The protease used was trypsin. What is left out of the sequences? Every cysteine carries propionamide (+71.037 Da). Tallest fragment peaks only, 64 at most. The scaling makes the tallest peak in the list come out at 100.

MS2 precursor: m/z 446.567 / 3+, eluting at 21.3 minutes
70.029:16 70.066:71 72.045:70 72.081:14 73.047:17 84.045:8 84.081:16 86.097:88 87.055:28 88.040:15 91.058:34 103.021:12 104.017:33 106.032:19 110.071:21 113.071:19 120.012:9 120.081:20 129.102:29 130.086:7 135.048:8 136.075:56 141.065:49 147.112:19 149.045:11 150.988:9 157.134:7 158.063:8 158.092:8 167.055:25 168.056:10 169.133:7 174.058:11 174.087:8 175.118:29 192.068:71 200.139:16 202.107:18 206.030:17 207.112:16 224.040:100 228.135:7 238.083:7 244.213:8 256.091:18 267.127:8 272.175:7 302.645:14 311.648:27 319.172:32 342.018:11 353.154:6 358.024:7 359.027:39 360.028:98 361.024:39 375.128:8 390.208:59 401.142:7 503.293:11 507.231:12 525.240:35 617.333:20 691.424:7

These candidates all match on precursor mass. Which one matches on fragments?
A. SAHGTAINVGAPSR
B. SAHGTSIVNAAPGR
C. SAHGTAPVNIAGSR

Candidate C, SAHGTAPVNIAGSR. A count of matched b and y ions gives 3 for A, 2 for B and 8 for C.

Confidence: very high
Peaks accounted for: 175.12 [y1], 319.17 [y3], 390.21 [y4], 503.29 [y5], 617.33 [y6], 353.15 [b4], 525.24 [b6], 311.65 [b7 2+], 158.09 [y1-NH3], 141.07 [b2-H2O], 507.23 [b6-H2O], 302.65 [b7-H2O 2+], 70.07 [Imm-P], 72.08 [Imm-V], 86.10 [Imm-L/I], 87.06 [Imm-N], 110.07 [Imm-H]